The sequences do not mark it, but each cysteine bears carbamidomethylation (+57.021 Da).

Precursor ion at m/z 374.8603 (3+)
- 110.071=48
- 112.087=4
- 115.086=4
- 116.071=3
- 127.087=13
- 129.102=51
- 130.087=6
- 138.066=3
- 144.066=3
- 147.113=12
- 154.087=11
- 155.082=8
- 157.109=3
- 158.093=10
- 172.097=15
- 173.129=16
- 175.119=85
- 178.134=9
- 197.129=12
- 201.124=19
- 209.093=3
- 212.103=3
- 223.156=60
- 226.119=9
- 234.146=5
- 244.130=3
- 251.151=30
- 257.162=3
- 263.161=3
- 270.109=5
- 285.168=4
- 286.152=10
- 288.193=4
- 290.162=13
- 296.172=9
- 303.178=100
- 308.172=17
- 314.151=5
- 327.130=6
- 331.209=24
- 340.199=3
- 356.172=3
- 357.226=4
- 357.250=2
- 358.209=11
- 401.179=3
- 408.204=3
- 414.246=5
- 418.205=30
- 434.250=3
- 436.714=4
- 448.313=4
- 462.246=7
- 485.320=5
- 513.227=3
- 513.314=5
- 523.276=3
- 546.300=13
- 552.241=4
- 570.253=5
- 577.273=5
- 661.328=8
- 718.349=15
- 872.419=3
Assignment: HIGPGDKDQR
Confidence: very high
Could also be: nothing close
Mods: none; Molecular formula: C46H75N17O16; Mass error: +1.2 ppm; Intensity explained: 64%; Cleavages seen: 8 of 9; Taxon: Homo sapiens; Observed mass: 1121.559 Da; Order not fixed by the main ion series: H1-I2
Fragment annotation: 110.07 (imm. H), 112.09 (imm. R-NH3), 127.09 (int GP-CO), 155.08 (int GP), 157.11 (y1-H2O+), 158.09 (y1-NH3+), 175.12 (y1+), 212.10 (int GPG), 223.16 (a2+), 244.13 (int DK), 251.15 (b2+), 270.11 (int PGD), 285.17 (y2-H2O+), 286.15 (y2-NH3+), 290.16 (b3-H2O+), 303.18 (y2+), 308.17 (b3+), 327.13 (int GPGD), 401.18 (y3-NH3+), 408.20 (y7++), 418.21 (y3+), 434.25 (a5+), 436.71 (y8++), 462.25 (b5+), 513.23 (int PGDKD), 546.30 (y4+), 577.27 (b6+), 661.33 (y5+), 718.35 (y6+), 872.42 (y8+)

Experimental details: Material from Homo sapiens was analysed. The sample: clinical group: histologically normal; time: adult; material: liver; extract: basic reversed-phase peptide fractionation; method: basic reversed-phase fractionation, LTQ Orbitrap Elite; fraction: 22. Proteolytic enzyme: trypsin. The spectra were recorded with HCD fragmentation.